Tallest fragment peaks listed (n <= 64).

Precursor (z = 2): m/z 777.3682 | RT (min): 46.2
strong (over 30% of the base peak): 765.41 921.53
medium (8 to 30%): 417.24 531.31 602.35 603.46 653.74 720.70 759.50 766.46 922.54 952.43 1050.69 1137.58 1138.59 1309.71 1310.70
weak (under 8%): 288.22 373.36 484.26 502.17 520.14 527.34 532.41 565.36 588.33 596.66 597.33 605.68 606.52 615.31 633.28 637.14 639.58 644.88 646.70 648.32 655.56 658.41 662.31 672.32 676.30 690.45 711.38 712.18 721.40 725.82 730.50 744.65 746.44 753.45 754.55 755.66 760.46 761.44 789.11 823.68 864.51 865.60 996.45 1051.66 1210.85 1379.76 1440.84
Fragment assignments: -
Rank 1: unassigned
Measured neutral mass: 1552.722 Da

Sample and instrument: Peptides were produced with trypsin as the protease. Acquired on LTQ Orbitrap Velos with CID. Low-resolution MS/MS; allow 0.5 m/z on fragment masses.